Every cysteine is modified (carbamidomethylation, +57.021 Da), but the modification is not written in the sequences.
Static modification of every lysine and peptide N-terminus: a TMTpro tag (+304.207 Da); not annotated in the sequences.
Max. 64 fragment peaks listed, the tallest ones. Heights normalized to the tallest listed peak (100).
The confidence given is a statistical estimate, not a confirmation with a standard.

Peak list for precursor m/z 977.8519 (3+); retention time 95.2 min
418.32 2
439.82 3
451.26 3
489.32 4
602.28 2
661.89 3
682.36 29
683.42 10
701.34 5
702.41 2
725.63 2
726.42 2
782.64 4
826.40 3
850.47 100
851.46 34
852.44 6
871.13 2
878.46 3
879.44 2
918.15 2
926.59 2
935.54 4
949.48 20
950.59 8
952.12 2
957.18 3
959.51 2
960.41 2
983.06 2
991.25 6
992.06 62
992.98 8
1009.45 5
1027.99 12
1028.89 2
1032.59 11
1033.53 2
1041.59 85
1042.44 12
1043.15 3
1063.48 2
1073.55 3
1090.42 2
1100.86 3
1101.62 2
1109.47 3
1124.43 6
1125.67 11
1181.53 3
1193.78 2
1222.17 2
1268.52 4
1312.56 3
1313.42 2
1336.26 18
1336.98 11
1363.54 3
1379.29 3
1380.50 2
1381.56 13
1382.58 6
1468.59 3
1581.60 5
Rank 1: LACCSLDGSISLCQLVPAPPTVLR
Certainty: very strong, 99%
Elemental formula: C120[13C]7H216N32[15N]2O38S3; Calculated monoisotopic mass: 2930.5352 Da; Mass error: -0.5 ppm; Matched intensity: 72%; Source protein: WD repeat-containing protein 13 (WDR13, Q9H1Z4); Location: 188-211; Precursor neutral mass: 2930.534 Da; Order not shown by the fragments: C3-L6, L12-Q14, P17-A18, P19-L23
Ions assigned:
418.32  b1
489.32  b2
682.36  y6
683.42  y6 iso1
850.47  y8
851.46  y8 iso1
935.54  b14^2
949.48  y9
950.59  y9 iso1
992.06  b15^2
1009.45  b6
1032.59  b16-H2O^2
1041.59  b16^2
1124.43  b7
1125.67  b18^2
1181.53  b8
1222.17  y22^2
1268.52  b9
1363.54  b10-H2O
1379.29  b23^2
1381.56  b10
1382.58  b10 iso1
1468.59  b11

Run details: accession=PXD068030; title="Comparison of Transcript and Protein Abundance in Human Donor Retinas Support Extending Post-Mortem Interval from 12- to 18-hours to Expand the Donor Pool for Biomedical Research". Sample from Homo sapiens. Enzymatic digestion was performed using trypsin. Acquired on Orbitrap Eclipse with CID. Fragment m/z values are accurate only to about 0.5.